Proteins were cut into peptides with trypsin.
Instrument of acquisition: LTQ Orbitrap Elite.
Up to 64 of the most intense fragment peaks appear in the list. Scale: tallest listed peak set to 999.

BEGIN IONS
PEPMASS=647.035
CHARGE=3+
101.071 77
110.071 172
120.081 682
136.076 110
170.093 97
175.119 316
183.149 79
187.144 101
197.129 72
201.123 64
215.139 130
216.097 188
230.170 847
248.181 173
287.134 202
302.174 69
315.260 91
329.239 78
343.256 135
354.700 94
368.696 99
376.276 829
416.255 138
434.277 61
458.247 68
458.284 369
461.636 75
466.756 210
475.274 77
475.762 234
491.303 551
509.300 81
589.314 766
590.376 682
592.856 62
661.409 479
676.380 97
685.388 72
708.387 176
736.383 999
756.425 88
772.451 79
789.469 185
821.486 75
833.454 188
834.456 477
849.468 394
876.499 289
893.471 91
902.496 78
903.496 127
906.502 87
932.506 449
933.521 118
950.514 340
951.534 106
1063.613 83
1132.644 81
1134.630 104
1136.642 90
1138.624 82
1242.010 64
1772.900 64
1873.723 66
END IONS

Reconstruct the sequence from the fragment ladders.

The precursor's neutral mass is 1938.083 Da, given m/z 647.035 and charge 3+.

Starting from water plus a proton (19.018), the y series reads from the C-terminus:
y1 376.276: +357.258 = K(+229.16)
y2 491.303: +115.027 = D
y3 590.376: +99.073 = V
y4 661.409: +71.033 = A
y5 789.469: +128.060 = Q
y6 876.499: +87.030 = S
Last y ion to MH+: 1062.59 = a stretch that the mass alone does not identify

Take a proton (1.007) as the start and read the b series from the N-terminus:
b(n) 475.274: +474.267 = a stretch that the mass alone does not identify
b(n) 589.314: +114.040 = N
b(n) 736.383: +147.069 = F
b(n) 849.468: +113.085 = L/I
b(n) 950.514: +101.046 = T

Joining the ladders at b 950.514 and y 876.499: 113.08 = L/I

That gives [474.267 Da]NFLTLSQAVDK(+229.16); these steps do not settle the rest. Any L could be I.

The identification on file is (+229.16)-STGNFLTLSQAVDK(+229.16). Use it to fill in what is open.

474.267 = (+229.16)-STG (calculated 474.264)
Calculated mass 1938.083 Da; observed 1938.083 Da.

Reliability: 0.99
Annotated peaks: 101.071 = immonium Q, 120.081 = immonium F, 187.144 = int LT-CO, 197.129 = int LT-H2O, 201.123 = int LS, 215.139 = int LT, 216.097 = int SQ, 230.170 = whole tag, 287.134 = int SQA, 302.174 = int TLS, 376.276 = y1, 475.274 = b3, 491.303 = y2, 589.314 = b4, 590.376 = y3, 661.409 = y4, 708.387 = a5, 736.383 = b5, 789.469 = y5, 849.468 = b6, 876.499 = y6, 932.506 = b7-H2O, 950.514 = b7